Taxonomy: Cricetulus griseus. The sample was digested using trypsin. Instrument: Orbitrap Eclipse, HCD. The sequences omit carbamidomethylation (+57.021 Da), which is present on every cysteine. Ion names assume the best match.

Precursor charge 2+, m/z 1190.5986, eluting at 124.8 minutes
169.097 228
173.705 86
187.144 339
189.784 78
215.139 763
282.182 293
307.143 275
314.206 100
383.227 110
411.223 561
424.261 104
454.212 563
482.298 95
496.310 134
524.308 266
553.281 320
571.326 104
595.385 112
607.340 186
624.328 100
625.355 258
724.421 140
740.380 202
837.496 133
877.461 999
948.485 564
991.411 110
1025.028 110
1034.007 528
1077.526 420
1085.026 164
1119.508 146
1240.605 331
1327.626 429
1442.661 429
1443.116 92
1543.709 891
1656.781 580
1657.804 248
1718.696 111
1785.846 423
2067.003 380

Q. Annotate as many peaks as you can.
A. 307.143 -> y2 +CK, 454.212 -> y3 +F, 553.281 -> y4 +V, 877.461 -> y7 +PNI, 948.485 -> y8 +A, 1077.526 -> y9 +E, 1240.605 -> y10 +Y, 1327.626 -> y11 +S, 1442.661 -> y12 +D, 1543.709 -> y13 +T, 1656.781 -> y14 +L, 1785.846 -> y15 +E, 2067.003 -> y18 +PAL, 1034.007 -> y18++, 215.139 -> b2 +TL, 314.206 -> b3 +V, 482.298 -> b5 +PA, 595.385 -> b6 +L, 724.421 -> b7 +E, 837.496 -> b8 +L, 187.144 -> a2, 169.097 -> int PA, 282.182 -> int PAL, 411.223 -> int PALE, 524.308 -> int PALEL, 571.326 -> int PNIVF, 625.355 -> int PALELT

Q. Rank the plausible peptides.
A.
* TLVPALELTDSYEAPNIVFCK (high, 99%)

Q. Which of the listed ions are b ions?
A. b2, b3, b5, b6, b7 and b8.

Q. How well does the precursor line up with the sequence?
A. Compared with the calculated m/z (1190.6089), the error amounts to -8.6 ppm.

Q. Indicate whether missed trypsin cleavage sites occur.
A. Missed sites: 0.

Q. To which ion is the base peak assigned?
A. m/z 877.461, ion y7, the last 7 residues (PNIVFCK), charge 1+.